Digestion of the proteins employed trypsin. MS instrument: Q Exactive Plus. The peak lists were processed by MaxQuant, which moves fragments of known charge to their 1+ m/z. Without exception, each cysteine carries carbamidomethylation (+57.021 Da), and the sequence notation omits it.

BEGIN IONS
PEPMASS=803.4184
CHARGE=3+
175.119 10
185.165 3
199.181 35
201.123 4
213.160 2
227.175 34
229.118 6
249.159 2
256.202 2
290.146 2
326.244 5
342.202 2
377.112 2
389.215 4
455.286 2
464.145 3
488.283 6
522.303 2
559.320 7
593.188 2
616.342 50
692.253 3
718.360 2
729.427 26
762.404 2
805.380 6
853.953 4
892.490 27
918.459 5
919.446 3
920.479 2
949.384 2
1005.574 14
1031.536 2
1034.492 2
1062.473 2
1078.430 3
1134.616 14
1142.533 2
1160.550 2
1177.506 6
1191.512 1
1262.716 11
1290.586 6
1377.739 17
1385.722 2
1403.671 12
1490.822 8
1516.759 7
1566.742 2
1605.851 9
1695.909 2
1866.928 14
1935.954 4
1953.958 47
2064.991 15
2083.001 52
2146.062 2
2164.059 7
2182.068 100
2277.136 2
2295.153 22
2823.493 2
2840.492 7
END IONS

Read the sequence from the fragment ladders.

The precursor ion (m/z 803.4184, charge 3+) has a neutral mass of 2407.233 Da.

The y series goes from the C-terminus, and its starting value is water plus a proton (19.018):
y1 175.119: +156.101 = R
y2 290.146: +115.027 = D
y3 389.215: +99.069 = V
y4 488.283: +99.068 = V
y5 559.320: +71.037 = A
y6 616.342: +57.022 = G
y7 729.427: +113.085 = L/I
y8 892.490: +163.063 = Y
y9 1005.574: +113.084 = L/I
y10 1134.616: +129.042 = E
y11 1262.716: +128.100 = K
y12 1377.739: +115.023 = D
y13 1490.822: +113.083 = L/I
y14 1605.851: +115.029 = D
y16 1866.928: +261.077 = possibly C(+57.02) + T, or M(+15.99) + N
y17 1953.958: +87.030 = S
y18 2083.001: +129.043 = E
y19 2182.068: +99.067 = V
y20 2295.153: +113.085 = L/I
What remains between the final y ion and the whole peptide (MH+)? 113.09 = L/I

b series read N-terminus first; origin at a proton (1.007):
b2 227.175: +226.168 = perhaps L/I + L/I
b3 326.244: +99.069 = V
b4 455.286: +129.042 = E
b(n) 1403.671: +948.385 = a gap, not read here
b(n) 1516.759: +113.088 = L/I

Reading, N- to C-terminus: LLVES(261.077 Da)DLDKELYLGAVVDR (unresolved stretches are given as masses). I and L are not distinguished.

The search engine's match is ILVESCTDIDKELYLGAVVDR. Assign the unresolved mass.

C(+57.02)T weighs 261.078, for the gap of 261.077.
Calculated mass 2407.230 Da; observed 2407.233 Da.

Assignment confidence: 0.99
Peak annotations: y1 = 175.119, internal LV-CO = 185.165, a2 = 199.181, internal VE-CO = 201.123, internal LV = 213.160, b2 = 227.175, internal VE = 229.118, y2 = 290.146, b3 = 326.244, internal LVE = 342.202, internal ESC = 377.112, y3 = 389.215, b4 = 455.286, internal SCTD = 464.145, y4 = 488.283, y5 = 559.320, y6 = 616.342, y7 = 729.427, y15++ = 853.953, y8 = 892.490, y9 = 1005.574, y10 = 1134.616, y11 = 1262.716, y12 = 1377.739, b12 = 1403.671, y13 = 1490.822, b13 = 1516.759, y14 = 1605.851, y16 = 1866.928, y17-H2O = 1935.954, y17 = 1953.958, y18-H2O = 2064.991, y18 = 2083.001, y19-H2O = 2164.059, y19 = 2182.068, y20-H2O = 2277.136, y20 = 2295.153